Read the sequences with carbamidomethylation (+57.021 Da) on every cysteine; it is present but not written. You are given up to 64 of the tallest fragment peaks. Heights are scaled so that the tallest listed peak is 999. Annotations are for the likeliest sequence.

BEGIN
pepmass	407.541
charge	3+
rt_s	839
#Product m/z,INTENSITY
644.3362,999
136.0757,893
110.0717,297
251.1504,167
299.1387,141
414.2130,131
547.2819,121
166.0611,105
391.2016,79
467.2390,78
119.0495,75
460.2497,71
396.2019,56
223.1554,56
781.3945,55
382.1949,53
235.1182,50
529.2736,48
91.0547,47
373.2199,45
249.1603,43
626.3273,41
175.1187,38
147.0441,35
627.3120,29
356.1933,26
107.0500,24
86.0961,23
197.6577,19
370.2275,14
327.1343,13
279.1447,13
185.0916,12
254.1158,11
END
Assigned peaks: y6 = 644.3362, imm(Y) = 136.0757, imm(H) = 110.0717, int(IH) = 251.1504, a2 = 299.1387, int(YIH) = 414.2130, y5 = 547.2819, y7(2+) = 391.2016, y4 = 460.2497, int(IH-CO) = 223.1554, y7 = 781.3945, y7-H2O(2+) = 382.1949, int(HP) = 235.1182, y9(2+) = 529.2736, y3 = 373.2199, y6-H2O = 626.3273, y1 = 175.1187, y6-NH3 = 627.3120, y3-NH3 = 356.1933, imm(L/I) = 86.0961, b2 = 327.1343, int(PS) = 185.0916
Leading candidate: YYIHPSSPTR [99%]
Modifications: none | Calculated mass: 1219.5986 Da | Cleavages seen: 8 of 9 | Measured neutral mass: 1219.601 Da

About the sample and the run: The sample originates from Sordaria macrospora. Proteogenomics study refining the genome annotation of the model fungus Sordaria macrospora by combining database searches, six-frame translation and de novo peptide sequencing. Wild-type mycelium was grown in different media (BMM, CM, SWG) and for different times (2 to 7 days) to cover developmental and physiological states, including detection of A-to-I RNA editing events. The sample: strain: R19027 (wild type); genotype: wild type; genome: PRJNA391581; material: mycelium; time: 7 days; medium: BMM liquid medium; method: trypsin digestion, pH 8. Protease used: trypsin.